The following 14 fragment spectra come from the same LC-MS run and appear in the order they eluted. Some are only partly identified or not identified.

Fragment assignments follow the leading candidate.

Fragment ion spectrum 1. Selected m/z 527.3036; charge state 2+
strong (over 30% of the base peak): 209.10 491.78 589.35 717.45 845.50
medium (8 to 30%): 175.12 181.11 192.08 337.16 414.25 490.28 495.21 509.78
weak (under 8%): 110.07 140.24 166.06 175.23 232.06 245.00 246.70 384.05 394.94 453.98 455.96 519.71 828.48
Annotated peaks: y1 = 175.12; y4 = 490.28; y5 = 589.35; y6 = 717.45; y7 = 845.50; y8^2 = 491.78; b2 = 209.10; b3 = 337.16; y7-17 = 828.48; a2 = 181.11; imm. H = 110.07
Call: AHQKVAIMR, 0.99
Modified residues: none
Calculated monoisotopic mass: 1052.5913 Da
Intensity explained: 75%
Taxon: Homo sapiens
Order not fixed by the main ion series: A6-M8

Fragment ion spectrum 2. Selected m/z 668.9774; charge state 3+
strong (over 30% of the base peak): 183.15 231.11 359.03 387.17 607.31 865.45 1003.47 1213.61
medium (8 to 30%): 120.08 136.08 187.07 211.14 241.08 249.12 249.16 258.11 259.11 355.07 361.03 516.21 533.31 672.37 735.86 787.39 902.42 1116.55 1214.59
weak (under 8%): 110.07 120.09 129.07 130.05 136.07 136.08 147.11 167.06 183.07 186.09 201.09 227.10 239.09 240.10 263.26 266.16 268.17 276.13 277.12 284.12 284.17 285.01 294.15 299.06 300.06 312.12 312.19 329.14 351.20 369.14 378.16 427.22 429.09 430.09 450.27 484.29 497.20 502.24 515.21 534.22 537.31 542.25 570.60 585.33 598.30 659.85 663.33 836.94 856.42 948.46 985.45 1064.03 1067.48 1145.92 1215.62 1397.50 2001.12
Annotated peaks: y1 = 147.11; y2 = 284.17; y4 = 484.29; y5 = 585.33; y6 = 672.37; y7 = 787.39; y8 = 902.42; y9 = 1003.47; y9^2 = 502.24; y10 = 1116.55; y11 = 1213.61; y11^2 = 607.31; y14^2 = 735.86; b2 = 277.12; b4 = 534.22; y2-18 = 266.16; y9-18 = 985.45; y11-18^2 = 598.30; b2-18 = 259.11; b3-18 = 387.17; b4-18 = 516.21; a2 = 249.12; int(AG) = 129.07; int(EA-18) = 183.07; int(PI-28) = 183.15; int(GE) = 187.07; int(EA) = 201.09; int(PI) = 211.14; int(EP) = 227.10; int(QE-18) = 240.10; int(QE) = 258.11; int(FQ) = 276.13; int(GEP) = 284.12; int(PIT) = 312.19; int(QEA) = 329.14; int(PITD) = 427.22; imm. H = 110.07; imm. F = 120.08
Call: EFQEAGEPITDDSTSLHK isolated at M+1, 0.90
Modified residues: none
Calculated monoisotopic mass: 2002.9120 Da
Intensity explained: 58%
Taxon: Homo sapiens
Order not fixed by the main ion series: E1-F2, Q3-E4, A5-E7, S15-L16

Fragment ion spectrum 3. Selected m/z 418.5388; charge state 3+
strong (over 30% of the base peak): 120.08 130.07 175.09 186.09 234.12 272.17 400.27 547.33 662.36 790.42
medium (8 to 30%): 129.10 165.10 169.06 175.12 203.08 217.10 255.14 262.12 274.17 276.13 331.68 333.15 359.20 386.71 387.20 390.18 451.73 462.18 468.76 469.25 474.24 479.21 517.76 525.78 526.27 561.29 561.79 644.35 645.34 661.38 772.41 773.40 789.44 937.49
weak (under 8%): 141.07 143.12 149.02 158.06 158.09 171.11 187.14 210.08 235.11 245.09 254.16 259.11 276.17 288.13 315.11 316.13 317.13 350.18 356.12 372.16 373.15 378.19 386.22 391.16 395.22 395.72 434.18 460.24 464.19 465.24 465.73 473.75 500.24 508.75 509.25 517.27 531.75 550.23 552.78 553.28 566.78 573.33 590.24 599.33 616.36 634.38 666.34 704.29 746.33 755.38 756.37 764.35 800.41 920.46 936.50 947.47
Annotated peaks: y1 = 175.12; y2 = 272.17; y3 = 400.27; y4 = 547.33; y4^2 = 274.17; y5 = 662.36; y5^2 = 331.68; y6 = 790.42; y6^2 = 395.72; y7 = 937.49; y7^2 = 469.25; y8^2 = 526.27; y9^2 = 561.79; b2 = 203.08; b3 = 317.13; b4 = 464.19; y1-17 = 158.09; y2-18 = 254.16; y2-17 = 255.14; y5-17 = 645.34; y6-17 = 773.40; y6-17^2 = 387.20; y7-17 = 920.46; y8-17^2 = 517.76; y9-17^2 = 553.28; a2 = 175.09; int(AN) = 186.09; int(NF-28) = 234.12; int(NF) = 262.12; int(FQ) = 276.13; int(FK) = 276.17; int(ANF) = 333.15; int(NFQ) = 390.18; imm. F = 120.08
Call: MANFQN(deam)FKPR, 0.90
Modified residues: deamidation on N6
Calculated monoisotopic mass: 1252.6023 Da
Intensity explained: 63%
Taxon: Homo sapiens
Order not fixed by the main ion series: none

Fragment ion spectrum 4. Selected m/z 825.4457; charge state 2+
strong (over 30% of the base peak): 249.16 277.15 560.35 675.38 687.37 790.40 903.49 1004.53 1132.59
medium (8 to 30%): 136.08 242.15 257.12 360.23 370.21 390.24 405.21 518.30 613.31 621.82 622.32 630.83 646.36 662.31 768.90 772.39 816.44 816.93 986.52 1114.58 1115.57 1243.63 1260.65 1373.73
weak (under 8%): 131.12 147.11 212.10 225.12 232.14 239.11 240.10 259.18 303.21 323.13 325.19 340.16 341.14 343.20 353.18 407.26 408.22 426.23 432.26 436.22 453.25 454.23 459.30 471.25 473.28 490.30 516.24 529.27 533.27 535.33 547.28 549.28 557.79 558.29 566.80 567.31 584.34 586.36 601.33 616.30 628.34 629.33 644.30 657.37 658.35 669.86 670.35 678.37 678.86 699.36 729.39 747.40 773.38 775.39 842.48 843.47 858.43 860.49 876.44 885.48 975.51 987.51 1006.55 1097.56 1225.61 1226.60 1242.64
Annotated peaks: y1 = 147.11; y2 = 303.21; y3 = 360.23; y4 = 459.30; y5 = 560.35; y6 = 675.38; y7 = 790.40; y8 = 903.49; y9 = 1004.53; y10 = 1132.59; y10^2 = 566.80; y11 = 1260.65; y11^2 = 630.83; y12 = 1373.73; y12^2 = 687.37; y13^2 = 768.90; b2 = 277.15; b3 = 390.24; b4 = 518.30; b5 = 646.36; b6 = 747.40; b7 = 860.49; b8 = 975.51; y3-17 = 343.20; y6-18 = 657.37; y6-17 = 658.35; y7-18 = 772.39; y7-17 = 773.38; y8-18 = 885.48; y9-18 = 986.52; y9-17 = 987.51; y10-18 = 1114.58; y10-17 = 1115.57; y10-17^2 = 558.29; y11-18 = 1242.64; y11-17 = 1243.63; y11-18^2 = 621.82; y11-17^2 = 622.32; y12-18^2 = 678.37; y12-17^2 = 678.86; b5-18 = 628.34; b5-17 = 629.33; b6-18 = 729.39; b7-18 = 842.48; b7-17 = 843.47; a2 = 249.16; a4 = 490.30; p-18^2 = 816.44; p-17^2 = 816.93; int(LQ) = 242.15; int(QQ) = 257.12; int(LQQ) = 370.21; int(YLQ) = 405.21; int(LQQT) = 471.25; int(YLQQ) = 533.27; imm. Y = 136.08
Call: LYLQQTLN(deam)DTVGRK, 0.99
Modified residues: deamidation on N8
Calculated monoisotopic mass: 1648.8784 Da
Intensity explained: 84%
Taxon: Homo sapiens
Order not fixed by the main ion series: none

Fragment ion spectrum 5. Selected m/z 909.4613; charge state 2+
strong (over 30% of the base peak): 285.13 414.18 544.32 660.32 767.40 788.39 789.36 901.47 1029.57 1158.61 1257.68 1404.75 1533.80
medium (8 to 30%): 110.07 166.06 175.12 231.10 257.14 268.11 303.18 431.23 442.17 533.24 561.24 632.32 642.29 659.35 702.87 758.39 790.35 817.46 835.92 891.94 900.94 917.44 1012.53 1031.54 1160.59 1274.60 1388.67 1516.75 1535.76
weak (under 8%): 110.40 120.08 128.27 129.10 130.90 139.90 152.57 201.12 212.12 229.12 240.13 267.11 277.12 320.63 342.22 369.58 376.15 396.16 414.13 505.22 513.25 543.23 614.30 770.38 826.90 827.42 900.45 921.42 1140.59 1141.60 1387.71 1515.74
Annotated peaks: y1 = 175.12; y2 = 303.18; y3 = 431.23; y4 = 544.32; y5 = 659.35; y6 = 788.39; y7 = 901.47; y8 = 1029.57; y9 = 1158.61; y10 = 1257.68; y11 = 1404.75; y11^2 = 702.87; y12 = 1533.80; y12^2 = 767.40; y13^2 = 835.92; b2 = 285.13; b3 = 414.18; b4 = 561.24; b5 = 660.32; b6 = 789.36; b7 = 917.44; b10 = 1274.60; b12 = 1515.74; y6-18 = 770.38; y9-18 = 1140.59; y12-17 = 1516.75; y13-17^2 = 827.42; b4-18 = 543.23; b8-18 = 1012.53; a2 = 257.14; a5 = 632.32; p-18^2 = 900.45; p-17^2 = 900.94; int(VE-28) = 201.12; int(VE) = 229.12; int(HE) = 267.11; int(EF) = 277.12; int(HEFV) = 513.25; imm. H = 110.07; imm. F = 120.08; y9-18 isotope = 1141.60
Call: FHEFVEKLQ(deam)DIQQR, 0.99
Modified residues: deamidation on Q9
Calculated monoisotopic mass: 1816.9108 Da
Intensity explained: 82%
Taxon: Homo sapiens
Order not fixed by the main ion series: none

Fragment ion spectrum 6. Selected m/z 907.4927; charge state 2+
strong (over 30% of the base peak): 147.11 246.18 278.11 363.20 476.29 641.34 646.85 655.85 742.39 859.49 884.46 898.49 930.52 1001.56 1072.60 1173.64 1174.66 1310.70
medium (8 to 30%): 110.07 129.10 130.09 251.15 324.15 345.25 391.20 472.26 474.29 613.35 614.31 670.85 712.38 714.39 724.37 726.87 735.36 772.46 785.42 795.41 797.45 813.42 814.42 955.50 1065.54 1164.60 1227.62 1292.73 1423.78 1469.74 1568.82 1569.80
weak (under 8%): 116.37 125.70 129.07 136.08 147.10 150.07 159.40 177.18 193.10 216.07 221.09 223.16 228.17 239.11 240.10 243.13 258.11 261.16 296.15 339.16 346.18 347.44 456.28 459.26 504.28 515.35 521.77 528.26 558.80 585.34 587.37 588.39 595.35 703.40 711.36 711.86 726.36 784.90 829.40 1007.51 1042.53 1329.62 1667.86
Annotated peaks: y1 = 147.11; y2 = 246.18; y3 = 345.25; y4 = 474.29; y5 = 587.37; y7 = 772.46; y8 = 859.49; y9 = 930.52; y10 = 1001.56; y11 = 1072.60; y12 = 1173.64; y13 = 1310.70; y13^2 = 655.85; y14 = 1423.78; y16^2 = 797.45; b2 = 221.09; b3 = 278.11; b4 = 391.20; b5 = 504.28; b6 = 641.34; b7 = 742.39; b8 = 813.42; b9 = 884.46; b10 = 955.50; b11 = 1042.53; b11^2 = 521.77; b13 = 1227.62; b13^2 = 614.31; b14^2 = 670.85; b15 = 1469.74; b15^2 = 735.36; b16 = 1568.82; b16^2 = 784.90; b17 = 1667.86; y1-18 = 129.10; y1-17 = 130.09; y2-18 = 228.17; y4-18 = 456.28; y13-18^2 = 646.85; y14-18^2 = 703.40; b7-18 = 724.37; b8-18 = 795.41; b15-18^2 = 726.36; a2 = 193.10; a4 = 363.20; a6 = 613.35; a7 = 714.39; p-18^2 = 898.49; int(LH-28) = 223.16; int(HT) = 239.11; int(IE) = 243.13; int(LH) = 251.15; imm. H = 110.07; imm. Y = 136.08; b15-18^2 isotope = 726.87
Call: GYGLLHTAAASGQIEVVK, 0.99
Modified residues: none
Calculated monoisotopic mass: 1812.9734 Da
Intensity explained: 82%
Taxon: Homo sapiens
Order not fixed by the main ion series: G1-Y2, G12-Q13

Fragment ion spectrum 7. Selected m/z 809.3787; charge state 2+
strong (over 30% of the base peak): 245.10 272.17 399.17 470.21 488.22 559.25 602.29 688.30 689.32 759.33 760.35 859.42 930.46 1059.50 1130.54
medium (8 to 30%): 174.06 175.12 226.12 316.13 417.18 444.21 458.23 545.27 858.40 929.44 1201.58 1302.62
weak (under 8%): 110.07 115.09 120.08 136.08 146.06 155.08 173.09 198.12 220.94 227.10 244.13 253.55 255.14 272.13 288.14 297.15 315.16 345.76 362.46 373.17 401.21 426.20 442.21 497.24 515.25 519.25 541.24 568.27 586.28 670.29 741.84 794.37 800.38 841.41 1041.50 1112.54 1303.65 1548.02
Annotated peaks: y1 = 175.12; y2 = 272.17; y3 = 401.21; y4 = 458.23; y5 = 545.27; y6 = 602.29; y7 = 689.32; y8 = 760.35; y9 = 859.42; y10 = 930.46; y11 = 1059.50; y12 = 1130.54; y13 = 1201.58; y14 = 1302.62; b1 = 174.06; b2 = 245.10; b3 = 316.13; b4 = 417.18; b5 = 488.22; b6 = 559.25; b7 = 688.30; b8 = 759.33; b9 = 858.40; b10 = 929.44; y2-17 = 255.14; y9-18 = 841.41; y11-18 = 1041.50; y12-18 = 1112.54; b4-18 = 399.17; b5-18 = 470.21; b6-18 = 541.24; b7-18 = 670.29; a1 = 146.06; a3 = 288.14; p-18^2 = 800.38; int(AT-18) = 155.08; int(AT) = 173.09; int(AAT-18) = 226.12; int(EP) = 227.10; int(AAT) = 244.13; int(AAE) = 272.13; int(AATA) = 315.16
Call: (ac)-MAATAAEAVASGSGEPR, 0.99
Modified residues: acetylation on the N-terminus
Calculated monoisotopic mass: 1616.7464 Da
Intensity explained: 95%
Taxon: Homo sapiens
Order not fixed by the main ion series: none

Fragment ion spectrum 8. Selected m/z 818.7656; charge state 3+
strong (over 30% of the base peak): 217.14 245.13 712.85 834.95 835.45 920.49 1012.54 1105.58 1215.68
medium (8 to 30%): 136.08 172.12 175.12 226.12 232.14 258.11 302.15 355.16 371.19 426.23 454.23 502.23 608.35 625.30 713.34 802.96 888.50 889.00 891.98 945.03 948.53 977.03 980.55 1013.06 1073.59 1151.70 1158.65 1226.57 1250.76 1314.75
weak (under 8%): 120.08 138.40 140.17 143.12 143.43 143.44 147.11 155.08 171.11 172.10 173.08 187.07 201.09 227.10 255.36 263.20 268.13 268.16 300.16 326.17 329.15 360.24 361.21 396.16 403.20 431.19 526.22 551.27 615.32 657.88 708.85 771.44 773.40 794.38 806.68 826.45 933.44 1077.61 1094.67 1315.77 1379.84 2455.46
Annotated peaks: y1 = 175.12; y2 = 232.14; y3 = 360.24; y6^2 = 361.21; y7 = 835.45; y8 = 948.53; y10 = 1158.65; y11 = 1215.68; y11^2 = 608.35; y12 = 1314.75; y12^2 = 657.88; y15^2 = 834.95; y16^2 = 891.98; y17^2 = 920.49; y18^2 = 977.03; y19^2 = 1012.54; y21^2 = 1105.58; b2 = 245.13; b3 = 302.15; b4 = 431.19; b5 = 502.23; b6 = 615.32; y7-64 = 771.44; y12-64 = 1250.76; y15-64^2 = 802.96; y15-17^2 = 826.45; y17-64^2 = 888.50; y18-64^2 = 945.03; y19-64^2 = 980.55; y21-64^2 = 1073.59; a2 = 217.14; a4 = 403.20; int(LG-28) = 143.12; int(GP) = 155.08; int(LG) = 171.11; int(GE) = 187.07; int(EA) = 201.09; int(PQ) = 226.12; int(QE) = 258.11; int(GPL) = 268.16; int(LGE) = 300.16; int(PQE) = 355.16; int(LGEA) = 371.19; int(PQEV) = 454.23; y17-64^2 isotope = 889.00
Call: MLGEALGNPQEVGPLLNTM(ox)IKGR, 0.99
Modified residues: oxidation on M19
Calculated monoisotopic mass: 2453.2771 Da
Intensity explained: 77%
Taxon: Homo sapiens
Order not fixed by the main ion series: M1-L2, P9-E11, P14-L15, T18-I20

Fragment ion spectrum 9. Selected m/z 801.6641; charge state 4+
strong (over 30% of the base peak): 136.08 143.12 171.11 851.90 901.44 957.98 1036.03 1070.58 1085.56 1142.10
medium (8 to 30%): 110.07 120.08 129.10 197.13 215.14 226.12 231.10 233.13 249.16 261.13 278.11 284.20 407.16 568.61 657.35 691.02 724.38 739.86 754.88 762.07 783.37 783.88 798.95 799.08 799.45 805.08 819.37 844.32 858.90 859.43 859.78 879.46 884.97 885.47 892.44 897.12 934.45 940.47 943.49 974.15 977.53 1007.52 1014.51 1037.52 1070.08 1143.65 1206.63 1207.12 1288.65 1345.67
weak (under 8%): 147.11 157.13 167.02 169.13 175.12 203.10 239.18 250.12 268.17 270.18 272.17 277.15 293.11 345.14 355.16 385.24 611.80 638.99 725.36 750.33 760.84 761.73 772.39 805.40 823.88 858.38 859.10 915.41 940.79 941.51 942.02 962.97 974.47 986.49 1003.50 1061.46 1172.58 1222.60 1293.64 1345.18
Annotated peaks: y1 = 147.11; y5 = 657.35; y8 = 1014.51; y10 = 1222.60; y10^2 = 611.80; y11 = 1293.64; y13^2 = 739.86; y14^2 = 783.37; y15^2 = 851.90; y16^2 = 901.44; y17^2 = 957.98; y17^3 = 638.99; y18^2 = 1007.52; y19^2 = 1036.03; y19^3 = 691.02; y21^2 = 1142.10; y21^3 = 761.73; y22^2 = 1206.63; y23^3 = 859.10; y24^2 = 1345.18; y24^3 = 897.12; b2 = 171.11; b3 = 284.20; b4 = 385.24; y1-18 = 129.10; y16-18^2 = 892.44; b11-17 = 1172.58; a2 = 143.12; int(LT-18) = 197.13; int(TE-28) = 203.10; int(LT) = 215.14; int(TE) = 231.10; int(NY-28) = 250.12; int(LVG) = 270.18; int(NY) = 278.11; int(YE) = 293.11; int(TEN) = 345.14; int(ENY) = 407.16; imm. H = 110.07; imm. F = 120.08; imm. Y = 136.08; y24^2 isotope = 1345.67
Call: VALTENYELVGVIVHSGQAHAGHYYSFIK isolated at M+1, 0.90
Modified residues: none
Calculated monoisotopic mass: 3201.6247 Da
Intensity explained: 52%
Taxon: Homo sapiens
Order not fixed by the main ion series: V1-A2, L9-V10, G17-Q18, H20-A21, G22-Y24, Y25-I28

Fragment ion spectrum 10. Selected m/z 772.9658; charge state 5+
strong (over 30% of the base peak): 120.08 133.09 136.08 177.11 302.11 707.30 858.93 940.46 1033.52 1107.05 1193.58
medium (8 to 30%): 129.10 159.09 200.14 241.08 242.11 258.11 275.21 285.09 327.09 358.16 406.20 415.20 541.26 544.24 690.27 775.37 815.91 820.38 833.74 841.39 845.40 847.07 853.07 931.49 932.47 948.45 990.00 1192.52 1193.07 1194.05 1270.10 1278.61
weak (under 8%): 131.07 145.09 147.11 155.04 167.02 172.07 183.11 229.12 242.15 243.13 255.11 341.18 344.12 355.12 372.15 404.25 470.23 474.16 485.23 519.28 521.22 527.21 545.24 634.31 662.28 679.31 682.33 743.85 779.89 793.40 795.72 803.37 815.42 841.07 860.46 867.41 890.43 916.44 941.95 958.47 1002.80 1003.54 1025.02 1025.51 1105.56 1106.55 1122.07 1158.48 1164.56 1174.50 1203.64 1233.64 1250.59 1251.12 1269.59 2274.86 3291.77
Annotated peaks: y1 = 147.11; y2 = 275.21; y3 = 404.25; y4 = 519.28; y5 = 682.33; y6 = 845.40; y7 = 958.47; y8 = 1105.56; y9 = 1233.64; y12^2 = 779.89; y13^2 = 815.42; y14^2 = 858.93; y15^2 = 940.46; y16^2 = 990.00; y17^2 = 1033.52; y18^2 = 1107.05; y19^2 = 1164.56; y20^2 = 1193.07; y20^3 = 795.72; y21^3 = 833.74; y22^2 = 1278.61; y23^3 = 890.43; b2 = 302.11; b3 = 415.20; b4 = 544.24; b5 = 707.30; b6 = 820.38; b7 = 948.45; b9 = 1192.52; y1-18 = 129.10; y22-18^2 = 1269.59; y22-17^2 = 1270.10; b9-18 = 1174.50; a5 = 679.31; int(GN) = 172.07; int(DL) = 229.12; int(LQ) = 242.15; int(LE) = 243.13; int(QE) = 258.11; int(GNGD) = 344.12; int(DLE) = 358.16; int(LEY) = 406.20; int(DLEY) = 521.22; imm. F = 120.08; imm. Y = 136.08; imm. W = 159.09; y20^2 isotope = 1193.58
Call: WDLEYLQEN(deam)IGNGDFSVYSASTHKFLYYDEKK, 0.60; WDLEYLQENIGN(deam)GDFSVYSASTHKFLYYDEKK, 0.25; WDLEYLQENIGNGDFSVYSASTHKFLYYDEKK isolated at M+1, 0.10
Taxon: Homo sapiens

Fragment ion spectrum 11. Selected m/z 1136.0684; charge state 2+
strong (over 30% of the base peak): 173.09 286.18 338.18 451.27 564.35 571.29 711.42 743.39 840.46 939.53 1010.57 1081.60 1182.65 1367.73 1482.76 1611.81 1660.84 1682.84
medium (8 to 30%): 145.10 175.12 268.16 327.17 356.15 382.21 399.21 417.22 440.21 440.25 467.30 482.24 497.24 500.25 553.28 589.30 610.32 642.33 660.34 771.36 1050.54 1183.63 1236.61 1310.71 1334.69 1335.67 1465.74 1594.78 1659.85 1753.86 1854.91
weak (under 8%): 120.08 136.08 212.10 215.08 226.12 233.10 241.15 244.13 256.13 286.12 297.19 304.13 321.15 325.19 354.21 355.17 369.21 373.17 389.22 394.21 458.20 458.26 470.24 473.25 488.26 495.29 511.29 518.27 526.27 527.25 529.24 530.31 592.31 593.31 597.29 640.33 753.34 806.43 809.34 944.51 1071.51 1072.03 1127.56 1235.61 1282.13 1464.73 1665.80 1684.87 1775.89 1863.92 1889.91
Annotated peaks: y1 = 175.12; y2 = 338.18; y3 = 451.27; y4 = 564.35; y5 = 711.42; y6 = 840.46; y7 = 939.53; y8 = 1010.57; y9 = 1081.60; y10 = 1182.65; y11 = 1310.71; y12 = 1367.73; y13 = 1482.76; y14 = 1611.81; y15 = 1682.84; y16 = 1753.86; y17 = 1854.91; b2 = 173.09; b3 = 286.18; b4 = 417.22; b5 = 518.27; b6 = 589.30; b7 = 660.34; y2-17 = 321.15; y13-18 = 1464.73; y13-17 = 1465.74; y14-17 = 1594.78; y15-17 = 1665.80; b3-18 = 268.16; b4-18 = 399.21; b5-18 = 500.25; b6-18 = 571.29; b7-18 = 642.33; b8-18 = 771.36; a2 = 145.10; a4 = 389.22; p-17^2 = 1127.56; int(MT-18) = 215.08; int(TAA-18) = 226.12; int(MT) = 233.10; int(TAA) = 244.13; int(MTA-18) = 286.12; int(MTA) = 304.13; int(TAAE) = 373.17; imm. F = 120.08; imm. Y = 136.08
Call: TALMTAAEN(deam)GQTAAVEFLLYR, 0.99
Modified residues: deamidation on N9
Calculated monoisotopic mass: 2270.1253 Da
Intensity explained: 66%
Taxon: Homo sapiens
Order not fixed by the main ion series: T1-A2

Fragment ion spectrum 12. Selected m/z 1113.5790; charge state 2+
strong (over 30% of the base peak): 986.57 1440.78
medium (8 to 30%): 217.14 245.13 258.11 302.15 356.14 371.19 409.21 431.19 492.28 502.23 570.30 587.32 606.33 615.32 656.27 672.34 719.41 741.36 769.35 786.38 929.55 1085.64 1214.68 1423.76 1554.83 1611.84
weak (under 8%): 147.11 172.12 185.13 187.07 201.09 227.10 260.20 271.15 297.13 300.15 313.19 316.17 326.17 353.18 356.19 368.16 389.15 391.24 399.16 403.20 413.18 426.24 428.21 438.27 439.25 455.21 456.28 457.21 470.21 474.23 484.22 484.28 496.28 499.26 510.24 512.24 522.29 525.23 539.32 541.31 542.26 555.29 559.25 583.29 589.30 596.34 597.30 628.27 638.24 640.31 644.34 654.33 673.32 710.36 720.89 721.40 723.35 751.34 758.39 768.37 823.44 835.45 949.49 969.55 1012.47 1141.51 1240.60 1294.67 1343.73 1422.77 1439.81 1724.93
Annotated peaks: y1 = 147.11; y2 = 260.20; y3 = 391.24; y4 = 492.28; y5 = 606.33; y6 = 719.41; y8 = 929.55; y9 = 986.57; y10 = 1085.64; y11 = 1214.68; y12 = 1343.73; y13 = 1440.78; y13^2 = 720.89; y14 = 1554.83; y15 = 1611.84; y16 = 1724.93; b2 = 245.13; b3 = 302.15; b4 = 431.19; b5 = 502.23; b6 = 615.32; b7 = 672.34; b8 = 786.38; b10 = 1012.47; y5-17 = 589.30; y9-17 = 969.55; y13-18 = 1422.77; y13-17 = 1423.76; b4-18 = 413.18; b5-18 = 484.22; b6-18 = 597.30; b7-18 = 654.33; b8-18 = 768.37; b8-17 = 769.35; a2 = 217.14; a4 = 403.20; a5 = 474.23; a6 = 587.32; a7 = 644.34; a8 = 758.39; int(AL) = 185.13; int(GE) = 187.07; int(EA) = 201.09; int(PQ(deam)) = 227.10; int(GEA) = 258.11; int(LGE) = 300.15; int(PQ(deam)E) = 356.14; int(ALGN) = 356.19; int(LGEA) = 371.19; int(PLLN) = 438.27; int(PQ(deam)EV) = 455.21; int(PLLNT) = 539.32; y13^2 isotope = 721.40
Call: MLGEALGNPQ(deam)EVGPLLNTMIK, 0.99
Modified residues: deamidation on Q10
Calculated monoisotopic mass: 2225.1436 Da
Intensity explained: 76%
Taxon: Homo sapiens
Order not fixed by the main ion series: M1-L2, P14-L15

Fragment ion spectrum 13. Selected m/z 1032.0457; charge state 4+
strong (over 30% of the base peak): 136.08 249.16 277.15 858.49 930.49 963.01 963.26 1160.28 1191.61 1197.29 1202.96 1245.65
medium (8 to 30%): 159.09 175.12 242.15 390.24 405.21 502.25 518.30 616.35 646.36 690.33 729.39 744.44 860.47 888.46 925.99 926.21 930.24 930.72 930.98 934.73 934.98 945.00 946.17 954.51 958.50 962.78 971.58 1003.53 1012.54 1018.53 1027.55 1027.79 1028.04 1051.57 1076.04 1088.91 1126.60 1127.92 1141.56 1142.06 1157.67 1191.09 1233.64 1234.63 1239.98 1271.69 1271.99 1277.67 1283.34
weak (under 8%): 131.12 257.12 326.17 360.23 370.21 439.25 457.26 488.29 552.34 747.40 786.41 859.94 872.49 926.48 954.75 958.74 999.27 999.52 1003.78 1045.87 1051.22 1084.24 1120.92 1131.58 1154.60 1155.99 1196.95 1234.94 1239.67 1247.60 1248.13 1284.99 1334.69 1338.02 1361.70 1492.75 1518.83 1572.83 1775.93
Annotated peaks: y1 = 175.12; y3 = 360.23; y4 = 488.29; y5 = 616.35; y6 = 744.44; y7 = 858.49; y8 = 971.58; y9 = 1157.67; y10 = 1271.69; y11^2 = 729.39; y12^2 = 786.41; y13^2 = 859.94; y14 = 1775.93; y14^2 = 888.46; y15^2 = 945.00; y16^2 = 1018.53; y17^2 = 1076.04; y18^2 = 1141.56; y19^2 = 1191.09; y25^3 = 1012.54; y27^3 = 1088.91; y28^3 = 1126.60; y29^3 = 1160.28; y30^3 = 1202.96; y31^3 = 1245.65; y32^3 = 1283.34; y33^4 = 1003.53; b2 = 277.15; b3 = 390.24; b4 = 518.30; b5 = 646.36; b6 = 747.40; b15^2 = 872.49; a2 = 249.16; p-17^4 = 1027.55; int(LQ) = 242.15; int(QQ) = 257.12; int(LQQ) = 370.21; int(YLQ) = 405.21; imm. Y = 136.08; imm. W = 159.09; y33^4 isotope = 1003.78; p-17^4 isotope = 1027.79; p-17^4 2nd isotope = 1028.04; y18^2 isotope = 1142.06; y19^2 isotope = 1191.61
Call: LYLQQTLNDTVGRKIVMDFLGFNWNWINKQQGKR isolated at M+1, 0.85; LYLQQTLN(deam)DTVGRKIVMDFLGFNWNWINKQQGKR, 0.05
Deamidation and a 13C precursor both add about 1 Da.
Modified residues: none
Calculated monoisotopic mass: 4123.1578 Da
Intensity explained: 59%
Taxon: Homo sapiens
Order not fixed by the main ion series: N8-D9, T10-I15, G32-K33

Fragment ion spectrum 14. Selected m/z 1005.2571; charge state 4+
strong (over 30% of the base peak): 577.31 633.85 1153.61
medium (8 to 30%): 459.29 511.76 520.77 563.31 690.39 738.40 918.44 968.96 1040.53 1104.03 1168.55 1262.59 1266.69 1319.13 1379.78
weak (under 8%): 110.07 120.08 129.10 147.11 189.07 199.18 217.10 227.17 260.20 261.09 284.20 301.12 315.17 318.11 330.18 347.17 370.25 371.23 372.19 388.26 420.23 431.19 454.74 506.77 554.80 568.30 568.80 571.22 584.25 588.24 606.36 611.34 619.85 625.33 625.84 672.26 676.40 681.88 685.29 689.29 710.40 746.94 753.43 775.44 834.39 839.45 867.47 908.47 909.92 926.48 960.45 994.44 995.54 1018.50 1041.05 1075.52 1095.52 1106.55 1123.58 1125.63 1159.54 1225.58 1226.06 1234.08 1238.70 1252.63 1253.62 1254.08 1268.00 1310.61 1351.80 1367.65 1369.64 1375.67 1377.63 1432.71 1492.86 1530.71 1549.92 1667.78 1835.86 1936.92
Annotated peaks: y1 = 147.11; y2 = 260.20; y3 = 388.26; y4 = 459.29; y5 = 606.36; y6 = 753.43; y7 = 867.47; y8 = 995.54; y9 = 1123.58; y10 = 1252.63; y11 = 1367.65; y12 = 1530.71; y13 = 1667.78; y13^2 = 834.39; y15 = 1835.86; y15^2 = 918.44; y16 = 1936.92; y16^2 = 968.96; y17^2 = 1018.50; y18^2 = 1075.52; y19^2 = 1104.03; y20^2 = 1168.55; y21^2 = 1234.08; y22^2 = 1262.59; y23^2 = 1319.13; y24^2 = 1375.67; b33^3 = 1253.62; y1-18 = 129.10; y3-18 = 370.25; y3-17 = 371.23; y9-17 = 1106.55; y15-17^2 = 909.92; y16-17^2 = 960.45; y19-17^2 = 1095.52; y20-18^2 = 1159.54; y22-17^2 = 1254.08; y23-17^2 = 1310.61; b17-17^2 = 926.48; int(LIG) = 284.20; int(EGN) = 301.12; int(SNL) = 315.17; int(GME) = 318.11; int(FAQ) = 347.17; int(GNVT) = 372.19; int(IGME) = 431.19; int(PAHYD) = 584.25; imm. H = 110.07; imm. F = 120.08
Call: (ac)-RGWGQLTSNLLLIGMEGNVTPAHYDEQQNFFAQIK, 0.99
Modified residues: acetylation on the N-terminus
Calculated monoisotopic mass: 4016.9843 Da
Intensity explained: 37%
Taxon: Homo sapiens
Order not fixed by the main ion series: R1-L11, P21-A22

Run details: Organism of origin: Homo sapiens. Protein cleavage by trypsin. The fragments were produced by HCD.